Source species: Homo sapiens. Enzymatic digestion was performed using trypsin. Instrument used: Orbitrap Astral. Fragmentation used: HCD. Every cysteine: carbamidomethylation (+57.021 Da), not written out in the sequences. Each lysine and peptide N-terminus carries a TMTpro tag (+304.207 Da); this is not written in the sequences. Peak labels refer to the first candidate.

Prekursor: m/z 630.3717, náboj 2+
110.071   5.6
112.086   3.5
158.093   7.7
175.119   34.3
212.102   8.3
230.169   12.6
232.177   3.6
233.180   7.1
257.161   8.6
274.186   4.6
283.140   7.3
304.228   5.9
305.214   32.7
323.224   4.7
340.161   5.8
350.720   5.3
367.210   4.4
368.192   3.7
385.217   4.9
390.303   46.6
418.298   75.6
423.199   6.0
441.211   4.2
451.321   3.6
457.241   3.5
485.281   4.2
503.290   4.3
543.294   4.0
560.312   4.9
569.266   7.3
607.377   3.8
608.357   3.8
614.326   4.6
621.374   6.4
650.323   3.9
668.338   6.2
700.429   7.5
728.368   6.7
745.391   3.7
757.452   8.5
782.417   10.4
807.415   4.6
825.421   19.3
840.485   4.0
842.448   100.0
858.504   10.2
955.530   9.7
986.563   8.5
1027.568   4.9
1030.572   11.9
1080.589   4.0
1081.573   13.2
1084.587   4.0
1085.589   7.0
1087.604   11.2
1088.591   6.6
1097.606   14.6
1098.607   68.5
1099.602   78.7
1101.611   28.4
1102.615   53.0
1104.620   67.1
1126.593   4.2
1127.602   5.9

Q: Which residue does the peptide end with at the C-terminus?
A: R = arginine.

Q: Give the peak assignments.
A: [(175.119, "y1"), (274.186, "y2"), (503.290, "y4"), (560.312, "y5"), (745.391, "y7"), (842.448, "y8"), (418.298, "b1"), (700.429, "b4"), (757.452, "b5"), (858.504, "b6"), (986.563, "b7"), (158.093, "y1-17"), (257.161, "y2-17"), (385.217, "y3-17"), (485.281, "y4-18"), (543.294, "y5-17"), (614.326, "y6-17"), (728.368, "y7-17"), (825.421, "y8-17"), (840.485, "b6-18"), (390.303, "a1"), (621.374, "precursor-18^2+"), (212.102, "PN internal"), (283.140, "PNA internal"), (340.161, "PNAG internal"), (441.211, "PNAGT internal"), (569.266, "PNAGTQ internal"), (112.086, "immonium R-17"), (305.214, "cleaved tag")]

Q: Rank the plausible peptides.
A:
1) LPNAGTQVR | 99%

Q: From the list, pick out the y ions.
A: y1, y2, y4, y5, y7 and y8.

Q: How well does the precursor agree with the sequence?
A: Expected m/z 630.3732; deviation -2.4 ppm.

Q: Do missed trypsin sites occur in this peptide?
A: None were missed.